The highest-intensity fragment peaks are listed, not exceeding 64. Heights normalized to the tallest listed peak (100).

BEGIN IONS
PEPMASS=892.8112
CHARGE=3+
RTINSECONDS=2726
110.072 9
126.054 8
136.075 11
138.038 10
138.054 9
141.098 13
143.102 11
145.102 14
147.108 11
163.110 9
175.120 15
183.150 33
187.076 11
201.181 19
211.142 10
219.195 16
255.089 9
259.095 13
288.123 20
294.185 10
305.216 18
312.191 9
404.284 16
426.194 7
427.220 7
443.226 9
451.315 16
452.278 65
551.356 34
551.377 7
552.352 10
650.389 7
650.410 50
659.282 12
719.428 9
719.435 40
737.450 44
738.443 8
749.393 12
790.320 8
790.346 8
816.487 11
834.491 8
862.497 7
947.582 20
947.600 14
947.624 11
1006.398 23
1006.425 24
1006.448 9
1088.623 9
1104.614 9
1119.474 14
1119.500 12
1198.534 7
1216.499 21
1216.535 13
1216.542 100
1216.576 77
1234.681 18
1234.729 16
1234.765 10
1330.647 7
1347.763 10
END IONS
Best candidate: (itraq8)-FVVSPITGELIPISEMSEHMR, almost certain, 99%
Modifications: an iTRAQ 8-plex tag on the N-terminus | Molecular formula: C112[13C]7H194N29[15N]O35S2 | Precursor error: +5.5 ppm | Intensity explained: 51% | Bond coverage: 15 of 20 | Neutral mass: 2675.412 Da | Residues whose order the peaks leave open: T7-E9, S14-E15, S17-E18, H19-M20
Ions assigned: y1 = 175.120, y3 = 443.226, y5 = 659.282, y6 = 790.346, y8 = 1006.398, y9 = 1119.500, y10 = 1216.542, b1 = 452.278, b2 = 551.356, b3 = 650.410, b4 = 737.450, b5 = 834.491, b6 = 947.582, b9 = 1234.681, b10 = 1347.763, y3-NH3 = 426.194, y10-H2O = 1198.534, b4-H2O = 719.435, b5-H2O = 816.487, internal PI-CO = 183.150, internal PI = 211.142, internal PIT = 312.191, internal PISE = 427.220, H immonium = 110.072

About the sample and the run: Sample organism: Arachis hypogaea. Experimental condition: run type: fraction series; material: shell; extract: high-pH reversed-phase peptide fraction; itraq channels: mixed treatment conditions. Proteolytic enzyme: trypsin. The experiment used TripleTOF 5600 as its mass spectrometer.